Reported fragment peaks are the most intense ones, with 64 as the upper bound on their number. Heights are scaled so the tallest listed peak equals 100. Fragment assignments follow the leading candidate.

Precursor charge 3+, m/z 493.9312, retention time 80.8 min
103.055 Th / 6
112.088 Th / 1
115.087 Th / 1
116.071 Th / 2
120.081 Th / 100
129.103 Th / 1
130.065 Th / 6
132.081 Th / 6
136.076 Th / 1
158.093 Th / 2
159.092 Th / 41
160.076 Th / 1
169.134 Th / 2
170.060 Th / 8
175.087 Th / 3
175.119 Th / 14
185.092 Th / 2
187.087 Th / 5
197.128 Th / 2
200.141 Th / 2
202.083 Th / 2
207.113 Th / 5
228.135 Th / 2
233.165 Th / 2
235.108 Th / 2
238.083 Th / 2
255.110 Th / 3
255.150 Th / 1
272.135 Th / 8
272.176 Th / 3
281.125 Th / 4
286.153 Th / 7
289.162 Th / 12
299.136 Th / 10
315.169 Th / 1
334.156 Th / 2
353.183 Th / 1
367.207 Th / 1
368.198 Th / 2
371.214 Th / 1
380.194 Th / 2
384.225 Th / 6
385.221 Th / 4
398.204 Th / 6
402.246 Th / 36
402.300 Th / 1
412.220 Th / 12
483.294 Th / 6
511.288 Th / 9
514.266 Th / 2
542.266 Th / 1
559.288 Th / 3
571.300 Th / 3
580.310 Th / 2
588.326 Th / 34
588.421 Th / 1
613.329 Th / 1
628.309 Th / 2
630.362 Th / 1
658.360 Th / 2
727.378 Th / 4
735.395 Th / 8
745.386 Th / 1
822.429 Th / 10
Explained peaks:
112.09,immonium R-17
120.08,immonium F
158.09,y1-17
159.09,immonium W
169.13,a2
175.12,y1
185.09,internal PS
197.13,b2
200.14,internal NL-28
202.08,internal SN
207.11,internal FS-28
228.14,internal NL
235.11,internal FS
272.14,y2-17
281.13,internal PSN-18
286.15,y4-17^2
289.16,y2
299.14,internal PSN
315.17,internal SNL
334.16,internal FW
368.20,y5^2
380.19,b4-18
385.22,y3-17
398.20,b4
402.25,y3
412.22,internal PSNL
483.29,a5
511.29,b5
559.29,internal PSNLF
571.30,y4-17
588.33,y4
630.36,a6
658.36,b6
727.38,b7-18
735.40,y5
745.39,b7
822.43,y6
Match: VPSNLFSFWLNR (very high, 99%)
Precursor mass error: +3.2 ppm
Explained intensity: 84%
Cleavages seen: 9 of 11
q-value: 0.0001
Observed mass: 1478.772 Da
Order taken from the database: V1-P2, S3-N4

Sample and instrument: The runs appear to be proteomic (1 µg total) injections of what may be sand samples, possibly extracted with acetic acid. They fall into two groups (e1 and e2) with three runs each. The proteins had been digested by trypsin. MS/MS fragmentation: HCD.